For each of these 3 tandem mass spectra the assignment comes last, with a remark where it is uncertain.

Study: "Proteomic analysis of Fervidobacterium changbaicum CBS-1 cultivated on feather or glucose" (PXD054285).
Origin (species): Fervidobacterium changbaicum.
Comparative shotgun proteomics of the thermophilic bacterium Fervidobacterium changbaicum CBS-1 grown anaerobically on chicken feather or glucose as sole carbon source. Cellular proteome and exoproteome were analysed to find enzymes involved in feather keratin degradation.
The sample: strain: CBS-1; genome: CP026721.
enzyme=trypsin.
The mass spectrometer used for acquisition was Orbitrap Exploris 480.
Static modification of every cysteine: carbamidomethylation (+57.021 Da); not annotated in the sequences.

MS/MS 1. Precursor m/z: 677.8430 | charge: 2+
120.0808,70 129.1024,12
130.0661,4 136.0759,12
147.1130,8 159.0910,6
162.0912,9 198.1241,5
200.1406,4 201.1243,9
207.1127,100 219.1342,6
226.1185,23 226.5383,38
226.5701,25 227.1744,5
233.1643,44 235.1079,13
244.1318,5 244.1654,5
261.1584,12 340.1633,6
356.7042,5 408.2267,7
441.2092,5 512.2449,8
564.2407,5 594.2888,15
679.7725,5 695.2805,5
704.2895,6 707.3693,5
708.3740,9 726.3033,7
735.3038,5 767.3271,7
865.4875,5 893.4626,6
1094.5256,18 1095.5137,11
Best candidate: FISNWLGQ[Deamidated]FNK [0.80] or FISNWLGQFN[Deamidated]K [0.20]
Protein match: YeeE/YedE family protein (CBS1_01885, A0ABX5QQ89)
Precursor neutral mass: 1353.671 Da
Ions assigned (first sequence):
120.0808,70 [imm. F] 129.1024,12 [y1-18]
130.0661,4 [unassigned] 136.0759,12 [unassigned]
147.1130,8 [y1] 159.0910,6 [imm. W]
162.0912,9 [unassigned] 198.1241,5 [unassigned]
200.1406,4 [unassigned] 201.1243,9 [unassigned]
207.1127,100 [unassigned] 219.1342,6 [unassigned]
226.1185,23 [unassigned] 226.5383,38 [unassigned]
226.5701,25 [unassigned] 227.1744,5 [unassigned]
233.1643,44 [a2] 235.1079,13 [unassigned]
244.1318,5 [y2-17] 244.1654,5 [unassigned]
261.1584,12 [b2] 340.1633,6 [unassigned]
356.7042,5 [unassigned] 408.2267,7 [y3]
441.2092,5 [unassigned] 512.2449,8 [unassigned]
564.2407,5 [unassigned] 594.2888,15 [y5]
679.7725,5 [unassigned] 695.2805,5 [unassigned]
704.2895,6 [unassigned] 707.3693,5 [y6]
708.3740,9 [unassigned] 726.3033,7 [unassigned]
735.3038,5 [unassigned] 767.3271,7 [unassigned]
865.4875,5 [unassigned] 893.4626,6 [y7]
1094.5256,18 [b9] 1095.5137,11 [unassigned]

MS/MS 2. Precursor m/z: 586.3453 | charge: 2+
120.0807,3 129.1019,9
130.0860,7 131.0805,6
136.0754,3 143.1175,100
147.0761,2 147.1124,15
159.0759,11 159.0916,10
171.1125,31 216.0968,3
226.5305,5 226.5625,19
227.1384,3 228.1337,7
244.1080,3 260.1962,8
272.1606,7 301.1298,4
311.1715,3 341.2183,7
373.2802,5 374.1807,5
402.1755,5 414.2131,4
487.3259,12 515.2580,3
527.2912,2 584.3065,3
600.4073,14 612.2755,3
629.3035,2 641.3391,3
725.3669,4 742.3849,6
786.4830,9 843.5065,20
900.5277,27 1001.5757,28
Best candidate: GITGGWINLIK [0.99]
Calculated monoisotopic mass: 1170.6761 Da
Bond coverage: 9 of 10
Protein match: YeeE/YedE family protein (CBS1_01885, A0ABX5QQ89)
Precursor neutral mass: 1170.676 Da
Specificity: one end was not made by the enzyme
Residues the ladder does not order: G1-I2
Ions assigned:
120.0807,3 [unassigned] 129.1019,9 [y1-18]
130.0860,7 [y1-17] 131.0805,6 [internal-TG-28]
136.0754,3 [unassigned] 143.1175,100 [a2]
147.0761,2 [unassigned] 147.1124,15 [y1]
159.0759,11 [internal-TG] 159.0916,10 [imm. W]
171.1125,31 [b2] 216.0968,3 [internal-TGG]
226.5305,5 [unassigned] 226.5625,19 [unassigned]
227.1384,3 [unassigned] 228.1337,7 [internal-IN]
244.1080,3 [internal-GW] 260.1962,8 [y2]
272.1606,7 [b3] 301.1298,4 [internal-GGW]
311.1715,3 [b4-18] 341.2183,7 [internal-INL]
373.2802,5 [y3] 374.1807,5 [unassigned]
402.1755,5 [internal-TGGW] 414.2131,4 [internal-WIN]
487.3259,12 [y4] 515.2580,3 [unassigned]
527.2912,2 [unassigned] 584.3065,3 [unassigned]
600.4073,14 [y5] 612.2755,3 [unassigned]
629.3035,2 [unassigned] 641.3391,3 [unassigned]
725.3669,4 [unassigned] 742.3849,6 [unassigned]
786.4830,9 [y6] 843.5065,20 [y7]
900.5277,27 [y8] 1001.5757,28 [y9]

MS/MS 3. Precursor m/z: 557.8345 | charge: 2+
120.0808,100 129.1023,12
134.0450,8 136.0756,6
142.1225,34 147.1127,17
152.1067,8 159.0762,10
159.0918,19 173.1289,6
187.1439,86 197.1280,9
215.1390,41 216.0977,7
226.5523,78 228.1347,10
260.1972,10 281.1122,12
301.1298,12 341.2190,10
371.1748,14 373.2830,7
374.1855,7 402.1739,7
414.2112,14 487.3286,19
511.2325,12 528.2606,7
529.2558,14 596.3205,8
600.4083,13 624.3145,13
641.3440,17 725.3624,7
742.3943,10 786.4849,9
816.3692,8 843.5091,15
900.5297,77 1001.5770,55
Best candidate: ITGGWINLIK [0.99]
Calculated monoisotopic mass: 1113.6546 Da
Bond coverage: 9 of 9
Protein match: YeeE/YedE family protein (CBS1_01885, A0ABX5QQ89)
Precursor neutral mass: 1113.654 Da
Specificity: one end was not made by the enzyme
Residues the ladder does not order: none
Ions assigned:
120.0808,100 [unassigned] 129.1023,12 [y1-18]
134.0450,8 [unassigned] 136.0756,6 [unassigned]
142.1225,34 [unassigned] 147.1127,17 [y1]
152.1067,8 [unassigned] 159.0762,10 [internal-TG]
159.0918,19 [imm. W] 173.1289,6 [unassigned]
187.1439,86 [a2] 197.1280,9 [b2-18]
215.1390,41 [b2] 216.0977,7 [internal-TGG]
226.5523,78 [unassigned] 228.1347,10 [internal-IN]
260.1972,10 [y2] 281.1122,12 [unassigned]
301.1298,12 [internal-GGW] 341.2190,10 [internal-INL]
371.1748,14 [unassigned] 373.2830,7 [y3]
374.1855,7 [unassigned] 402.1739,7 [unassigned]
414.2112,14 [internal-WIN] 487.3286,19 [y4]
511.2325,12 [unassigned] 528.2606,7 [unassigned]
529.2558,14 [unassigned] 596.3205,8 [unassigned]
600.4083,13 [y5] 624.3145,13 [unassigned]
641.3440,17 [unassigned] 725.3624,7 [b7-17]
742.3943,10 [b7] 786.4849,9 [y6]
816.3692,8 [unassigned] 843.5091,15 [y7]
900.5297,77 [y8] 1001.5770,55 [y9]